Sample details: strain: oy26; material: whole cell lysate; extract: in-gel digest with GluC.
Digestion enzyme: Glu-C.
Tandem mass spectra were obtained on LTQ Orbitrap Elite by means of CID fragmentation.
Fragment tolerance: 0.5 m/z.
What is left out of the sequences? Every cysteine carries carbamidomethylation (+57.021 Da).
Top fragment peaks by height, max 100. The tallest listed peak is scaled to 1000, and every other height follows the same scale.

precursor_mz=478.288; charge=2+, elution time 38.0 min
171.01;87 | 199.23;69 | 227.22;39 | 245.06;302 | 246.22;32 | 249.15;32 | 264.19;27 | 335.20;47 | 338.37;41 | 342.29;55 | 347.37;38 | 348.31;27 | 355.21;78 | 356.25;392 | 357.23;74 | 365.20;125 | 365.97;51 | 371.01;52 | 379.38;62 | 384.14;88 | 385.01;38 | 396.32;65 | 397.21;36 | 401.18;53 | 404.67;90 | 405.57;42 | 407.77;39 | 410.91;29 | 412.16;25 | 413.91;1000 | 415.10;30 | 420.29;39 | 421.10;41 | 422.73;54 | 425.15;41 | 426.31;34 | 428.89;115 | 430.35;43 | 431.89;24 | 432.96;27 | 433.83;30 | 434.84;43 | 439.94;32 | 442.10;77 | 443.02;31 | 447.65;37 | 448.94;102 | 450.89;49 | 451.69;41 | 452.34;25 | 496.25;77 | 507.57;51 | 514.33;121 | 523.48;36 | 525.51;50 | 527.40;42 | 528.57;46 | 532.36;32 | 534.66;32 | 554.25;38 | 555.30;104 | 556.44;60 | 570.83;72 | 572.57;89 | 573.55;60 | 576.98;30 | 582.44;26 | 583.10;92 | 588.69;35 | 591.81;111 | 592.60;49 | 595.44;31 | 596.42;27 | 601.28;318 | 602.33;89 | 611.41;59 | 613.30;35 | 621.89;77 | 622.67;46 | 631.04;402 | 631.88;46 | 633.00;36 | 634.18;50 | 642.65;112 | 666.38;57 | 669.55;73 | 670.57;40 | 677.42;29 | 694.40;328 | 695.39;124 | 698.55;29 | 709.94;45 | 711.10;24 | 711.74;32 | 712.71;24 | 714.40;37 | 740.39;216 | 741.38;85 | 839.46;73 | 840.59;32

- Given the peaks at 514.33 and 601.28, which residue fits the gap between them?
  Observed difference: 86.95. Matching residue: serine (S). Residue mass: 87.03.

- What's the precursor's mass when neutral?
  954.561 Da, i.e. (m/z − 1.00728) × 2.

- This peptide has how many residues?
  Its length is 8 residues.

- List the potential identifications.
  VVRSLRPE (very high)

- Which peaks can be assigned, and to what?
  171.01 → a2
245.06 → y2
355.21 → b3
356.25 → b6++
384.14 → y3-NH3
401.18 → y3
404.67 → b7++
428.89 → y7++
496.25 → y4-H2O
514.33 → y4
555.30 → b5
601.28 → y5
602.33 → y5 isotope
694.40 → b6-NH3
695.39 → b6-NH3 isotope
740.39 → y6-NH3
741.38 → y6-NH3 isotope
839.46 → y7-NH3
840.59 → y7-NH3 isotope